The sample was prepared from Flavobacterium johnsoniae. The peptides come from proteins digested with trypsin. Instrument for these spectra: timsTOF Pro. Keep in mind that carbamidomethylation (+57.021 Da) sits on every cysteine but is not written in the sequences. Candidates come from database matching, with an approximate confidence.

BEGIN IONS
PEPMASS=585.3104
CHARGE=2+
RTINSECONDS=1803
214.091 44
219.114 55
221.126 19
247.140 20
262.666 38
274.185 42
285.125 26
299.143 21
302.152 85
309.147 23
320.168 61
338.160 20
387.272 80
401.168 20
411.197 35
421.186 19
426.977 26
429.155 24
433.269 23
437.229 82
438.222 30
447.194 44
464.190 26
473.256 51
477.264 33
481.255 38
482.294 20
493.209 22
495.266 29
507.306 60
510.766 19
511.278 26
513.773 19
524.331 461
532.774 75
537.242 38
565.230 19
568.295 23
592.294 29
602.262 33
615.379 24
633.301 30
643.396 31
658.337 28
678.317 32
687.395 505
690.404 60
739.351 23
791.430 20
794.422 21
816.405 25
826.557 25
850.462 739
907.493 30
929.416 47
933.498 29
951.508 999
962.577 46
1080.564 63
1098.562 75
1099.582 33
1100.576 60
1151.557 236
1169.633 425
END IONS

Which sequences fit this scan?
AFTYYHLVR (very strong)

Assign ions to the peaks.
951.508  y7
850.462  y6
687.395  y5
524.331  y4
302.152  b3-H2O
387.272  y3
1098.562  y8
1080.564  y8-H2O
507.306  y4-NH3
219.114  b2
274.185  y2
262.666  y4++
933.498  y7-H2O
464.190  internal YYH

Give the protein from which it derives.
RagB/SusD family nutrient uptake outer membrane protein (BKM63_20270, A0A1J7BNL1), residues 142 to 150 (not unique: other genes encoding it, 1).